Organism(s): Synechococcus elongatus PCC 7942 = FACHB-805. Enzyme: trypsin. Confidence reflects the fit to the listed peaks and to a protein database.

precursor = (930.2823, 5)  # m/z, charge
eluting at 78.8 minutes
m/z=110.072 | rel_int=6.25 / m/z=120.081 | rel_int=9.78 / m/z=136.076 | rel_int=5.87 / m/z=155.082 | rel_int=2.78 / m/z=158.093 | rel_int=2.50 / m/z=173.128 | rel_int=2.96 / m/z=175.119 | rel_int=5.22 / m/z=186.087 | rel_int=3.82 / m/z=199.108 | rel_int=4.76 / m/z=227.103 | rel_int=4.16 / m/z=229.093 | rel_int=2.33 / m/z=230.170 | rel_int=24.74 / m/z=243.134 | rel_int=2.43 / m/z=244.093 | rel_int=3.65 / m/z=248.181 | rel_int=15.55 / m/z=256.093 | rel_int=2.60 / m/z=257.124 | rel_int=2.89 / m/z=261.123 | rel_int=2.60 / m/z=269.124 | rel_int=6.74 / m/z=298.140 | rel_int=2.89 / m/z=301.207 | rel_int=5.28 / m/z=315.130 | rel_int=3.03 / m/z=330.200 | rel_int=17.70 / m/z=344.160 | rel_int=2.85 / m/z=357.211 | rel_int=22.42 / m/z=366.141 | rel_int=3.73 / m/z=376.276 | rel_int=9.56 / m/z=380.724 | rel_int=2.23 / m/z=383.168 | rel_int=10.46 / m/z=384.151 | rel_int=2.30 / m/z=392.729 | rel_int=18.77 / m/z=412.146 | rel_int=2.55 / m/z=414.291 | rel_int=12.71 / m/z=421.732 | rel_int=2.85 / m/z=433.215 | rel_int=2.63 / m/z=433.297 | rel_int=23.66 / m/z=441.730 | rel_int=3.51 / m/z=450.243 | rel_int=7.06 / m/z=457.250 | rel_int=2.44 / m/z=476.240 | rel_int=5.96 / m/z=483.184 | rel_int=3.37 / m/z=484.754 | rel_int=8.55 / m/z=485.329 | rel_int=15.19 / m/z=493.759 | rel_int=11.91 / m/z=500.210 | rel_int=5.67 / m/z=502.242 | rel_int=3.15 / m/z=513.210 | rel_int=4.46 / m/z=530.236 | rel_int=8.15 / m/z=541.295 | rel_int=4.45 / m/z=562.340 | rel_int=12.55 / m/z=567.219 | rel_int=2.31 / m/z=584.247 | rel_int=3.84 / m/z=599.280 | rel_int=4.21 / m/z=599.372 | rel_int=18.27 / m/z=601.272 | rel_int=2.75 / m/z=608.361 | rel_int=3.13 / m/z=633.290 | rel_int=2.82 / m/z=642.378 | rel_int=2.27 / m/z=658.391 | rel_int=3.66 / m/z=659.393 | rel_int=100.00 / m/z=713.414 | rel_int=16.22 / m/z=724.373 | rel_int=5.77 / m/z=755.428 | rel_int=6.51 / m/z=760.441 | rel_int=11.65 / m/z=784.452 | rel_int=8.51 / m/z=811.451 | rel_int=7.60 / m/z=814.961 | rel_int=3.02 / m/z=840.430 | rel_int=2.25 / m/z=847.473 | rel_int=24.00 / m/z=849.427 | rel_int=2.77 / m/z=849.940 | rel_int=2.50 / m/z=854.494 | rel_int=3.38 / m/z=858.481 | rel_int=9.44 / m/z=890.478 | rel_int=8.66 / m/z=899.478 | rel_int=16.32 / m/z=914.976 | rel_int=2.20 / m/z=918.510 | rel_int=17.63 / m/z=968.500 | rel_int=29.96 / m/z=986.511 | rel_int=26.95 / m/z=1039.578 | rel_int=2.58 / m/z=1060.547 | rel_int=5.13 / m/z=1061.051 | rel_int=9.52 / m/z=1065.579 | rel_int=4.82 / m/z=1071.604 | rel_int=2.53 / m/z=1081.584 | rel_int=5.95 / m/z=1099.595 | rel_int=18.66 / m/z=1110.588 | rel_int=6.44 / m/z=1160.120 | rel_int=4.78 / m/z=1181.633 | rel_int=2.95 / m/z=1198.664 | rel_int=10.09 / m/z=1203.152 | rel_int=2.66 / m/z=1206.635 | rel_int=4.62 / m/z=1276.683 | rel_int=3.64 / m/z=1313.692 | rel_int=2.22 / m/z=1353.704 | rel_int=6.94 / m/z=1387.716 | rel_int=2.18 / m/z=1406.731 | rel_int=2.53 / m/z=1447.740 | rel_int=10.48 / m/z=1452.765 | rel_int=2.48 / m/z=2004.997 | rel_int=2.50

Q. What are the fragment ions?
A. [(120.08, "Imm-F"), (136.08, "Imm-Y"), (155.08, "int. PG"), (158.09, "int. AN-CO"), (186.09, "int. AN"), (199.11, "int. TP"), (227.10, "int. PE"), (229.09, "int. NN"), (230.17, "cleaved tag"), (257.12, "int. AAN"), (261.12, "int. PY"), (269.12, "int. PGN"), (301.21, "b1"), (330.20, "y4(2+)"), (376.28, "y1"), (380.72, "y5(2+)"), (383.17, "int. PGNN"), (414.29, "b2"), (433.30, "y2"), (485.33, "b3"), (530.24, "int. PGNNF"), (562.34, "y3"), (599.37, "b4"), (601.27, "int. PGNNFA"), (608.36, "int. YSK[TMT6plex]"), (659.39, "y4"), (713.41, "b5"), (724.37, "y12(2+)"), (755.43, "int. YSK[TMT6plex]F"), (760.44, "y5"), (784.45, "b6"), (847.47, "y6"), (899.48, "b7"), (918.51, "y7"), (968.50, "b8-H2O"), (986.51, "b8"), (1065.58, "y8"), (1071.60, "a9"), (1081.58, "b9-H2O"), (1099.60, "b9"), (1181.63, "b10-NH3"), (1198.66, "b10"), (1447.74, "y12")]

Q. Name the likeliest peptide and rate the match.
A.
1. [TMT6plex]-ALANNADSLVNGAANAVYSK[TMT6plex]FPYTTSTPGNNFASTPEGK[TMT6plex] (0.99)

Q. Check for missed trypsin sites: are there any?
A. It contains 1, located after K20.

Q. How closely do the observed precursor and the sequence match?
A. Calculated m/z: 930.2845; error: -2.4 ppm.

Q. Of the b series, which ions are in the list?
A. b1, b2, b3, b4, b5, b6, b7, b8, b9 and b10.